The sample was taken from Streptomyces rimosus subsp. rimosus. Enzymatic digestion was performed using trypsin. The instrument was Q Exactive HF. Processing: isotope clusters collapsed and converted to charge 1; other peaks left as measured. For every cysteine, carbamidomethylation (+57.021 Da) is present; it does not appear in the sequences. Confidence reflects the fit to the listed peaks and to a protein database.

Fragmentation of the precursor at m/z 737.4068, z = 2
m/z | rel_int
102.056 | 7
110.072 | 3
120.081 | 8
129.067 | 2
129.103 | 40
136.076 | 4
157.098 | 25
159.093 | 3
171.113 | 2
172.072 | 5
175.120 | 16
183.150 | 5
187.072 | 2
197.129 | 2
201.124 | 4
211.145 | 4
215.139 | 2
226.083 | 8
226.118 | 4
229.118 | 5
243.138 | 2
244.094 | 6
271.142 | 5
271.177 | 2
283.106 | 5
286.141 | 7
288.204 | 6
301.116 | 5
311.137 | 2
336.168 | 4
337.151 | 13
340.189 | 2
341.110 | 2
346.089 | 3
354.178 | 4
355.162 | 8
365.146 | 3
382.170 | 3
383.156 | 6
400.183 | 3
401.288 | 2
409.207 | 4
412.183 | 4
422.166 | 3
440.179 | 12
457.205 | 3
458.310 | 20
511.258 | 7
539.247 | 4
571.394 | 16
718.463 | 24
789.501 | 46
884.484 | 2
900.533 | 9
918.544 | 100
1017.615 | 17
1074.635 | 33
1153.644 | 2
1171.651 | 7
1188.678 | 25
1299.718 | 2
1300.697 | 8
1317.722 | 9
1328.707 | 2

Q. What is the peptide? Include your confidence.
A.
#1 GVENGVEAFLGLLR	99%

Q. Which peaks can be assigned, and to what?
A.
- imm E, 102.06
- imm F, 120.08
- a2, 129.10
- b2, 157.10
- internal LG, 171.11
- internal NG, 172.07
- y1, 175.12
- internal VE-CO, 201.12
- internal EN-H2O, 226.08
- internal VE, 229.12
- internal EN, 244.09
- internal NGV, 271.14
- y2-NH3, 271.18
- internal ENG-H2O, 283.11
- b3, 286.14
- y2, 288.20
- internal ENG, 301.12
- b4-H2O, 382.17
- b4-NH3, 383.16
- b4, 400.18
- y3, 401.29
- b5-NH3, 440.18
- b5, 457.21
- y4, 458.31
- b6-NH3, 539.25
- y5, 571.39
- y6, 718.46
- y7, 789.50
- y8-H2O, 900.53
- y8, 918.54
- y9, 1017.62
- y10, 1074.64
- y11-NH3, 1171.65
- y11, 1188.68
- y12-NH3, 1300.70
- y12, 1317.72

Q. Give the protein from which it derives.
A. NADP-dependent oxidoreductase YfmJ (yfmJ3, A0ABY3Z913), residues 314 to 327.